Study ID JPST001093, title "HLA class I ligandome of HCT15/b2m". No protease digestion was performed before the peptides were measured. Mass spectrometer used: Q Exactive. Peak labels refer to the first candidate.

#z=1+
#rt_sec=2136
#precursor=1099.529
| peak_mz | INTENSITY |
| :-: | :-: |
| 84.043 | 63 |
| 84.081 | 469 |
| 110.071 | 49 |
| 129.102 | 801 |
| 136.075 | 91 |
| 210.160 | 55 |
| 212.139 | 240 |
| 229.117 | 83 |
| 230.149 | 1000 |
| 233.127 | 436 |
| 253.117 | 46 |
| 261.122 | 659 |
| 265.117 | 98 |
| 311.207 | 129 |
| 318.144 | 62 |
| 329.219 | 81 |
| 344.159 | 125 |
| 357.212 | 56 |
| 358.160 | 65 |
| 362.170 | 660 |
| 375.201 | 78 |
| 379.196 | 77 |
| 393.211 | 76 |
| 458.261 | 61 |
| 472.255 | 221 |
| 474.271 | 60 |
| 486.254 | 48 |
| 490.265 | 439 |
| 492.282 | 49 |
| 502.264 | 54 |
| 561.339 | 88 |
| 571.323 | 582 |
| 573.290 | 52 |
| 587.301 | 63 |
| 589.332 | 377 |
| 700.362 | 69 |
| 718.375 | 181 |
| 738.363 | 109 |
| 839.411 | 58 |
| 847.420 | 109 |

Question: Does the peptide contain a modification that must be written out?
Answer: No, none.

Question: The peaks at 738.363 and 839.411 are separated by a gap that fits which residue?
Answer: Spacing 101.048 -> threonine (T), residue mass 101.048.

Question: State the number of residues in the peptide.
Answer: Residue count: 9.

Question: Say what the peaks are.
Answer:
* 253.12 = y(2) +SF
* 738.36 = y(6)
* 839.41 = y(7) +T
* 261.12 = b(2) +PY
* 362.17 = b(3) +T
* 490.27 = b(4) +K
* 589.33 = b(5) +V
* 718.38 = b(6) +E
* 847.42 = b(7) +E
* 472.26 = b(4)-18
* 571.32 = b(5)-18
* 700.36 = b(6)-18
* 233.13 = a(2)
* 561.34 = a(5)
* 212.14 = int. TK-18
* 229.12 = int. VE
* 230.15 = int. TK
* 265.12 = int. YT
* 311.21 = int. TKV-18
* 329.22 = int. TKV
* 357.21 = int. KVE
* 358.16 = int. VEE
* 375.20 = int. YTK-18
* 393.21 = int. YTK
* 458.26 = int. TKVE
* 486.25 = int. KVEE
* 492.28 = int. YTKV
* 84.04 = immonium E-18
* 84.08 = immonium K-17
* 136.08 = immonium Y

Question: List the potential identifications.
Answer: PYTKVEESF
Confidence: near certain, 99%

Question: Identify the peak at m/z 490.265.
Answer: m/z 490.265 is due to b(4), that is, the first 4 residues (PYTK), charge 1+.

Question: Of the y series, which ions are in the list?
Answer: y2, y6 and y7.

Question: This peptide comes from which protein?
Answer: Dol-P-Man:Man(7)GlcNAc(2)-PP-Dol alpha-1,6-mannosyltransferase (ALG12, Q9BV10), residues 29 to 37.